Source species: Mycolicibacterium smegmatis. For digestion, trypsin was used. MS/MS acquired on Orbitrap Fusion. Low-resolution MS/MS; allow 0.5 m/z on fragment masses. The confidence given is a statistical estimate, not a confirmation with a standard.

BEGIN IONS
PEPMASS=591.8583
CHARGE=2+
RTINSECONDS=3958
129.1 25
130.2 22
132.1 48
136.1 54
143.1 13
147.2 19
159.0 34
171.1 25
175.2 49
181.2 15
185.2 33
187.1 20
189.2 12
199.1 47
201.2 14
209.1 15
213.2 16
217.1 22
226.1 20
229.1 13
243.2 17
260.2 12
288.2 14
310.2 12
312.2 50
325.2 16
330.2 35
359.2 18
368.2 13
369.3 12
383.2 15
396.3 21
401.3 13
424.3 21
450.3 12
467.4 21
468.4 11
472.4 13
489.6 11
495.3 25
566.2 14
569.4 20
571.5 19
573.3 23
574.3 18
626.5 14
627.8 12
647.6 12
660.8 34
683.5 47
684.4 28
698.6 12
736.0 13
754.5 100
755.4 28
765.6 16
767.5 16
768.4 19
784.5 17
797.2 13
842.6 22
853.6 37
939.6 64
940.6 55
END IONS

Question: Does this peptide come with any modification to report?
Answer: None to report.

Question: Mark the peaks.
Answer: 147.2 = y1+ +K, 260.2 = y2+ +L, 359.2 = y3+ +V, 472.4 = y4+ +L, 569.4 = y5+ +P, 626.5 = y6+ +G, 683.5 = y7+ +G, 754.5 = y8+ +A, 853.6 = y9+ +V, 217.1 = b2+ +ES, 330.2 = b3+ +L, 129.1 = y1-H2O+, 243.2 = y2-NH3+, 199.1 = b2-H2O+, 312.2 = b3-H2O+, 189.2 = a2+, 401.3 = a4+, 755.4 = y8+ M+1

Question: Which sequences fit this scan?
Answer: {"ESLVAGGPLVLK": "99%"}

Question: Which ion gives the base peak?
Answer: Peak at m/z 754.5, assigned y8+: the last 8 residues (AGGPLVLK), charge 1+.

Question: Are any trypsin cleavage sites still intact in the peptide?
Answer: Count: 0.

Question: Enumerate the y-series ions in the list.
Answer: y1, y2, y3, y4, y5, y6, y7, y8 and y9.

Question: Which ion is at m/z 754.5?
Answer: At m/z 754.5 the ion is y8+, which denotes the last 8 residues (AGGPLVLK), charge 1+.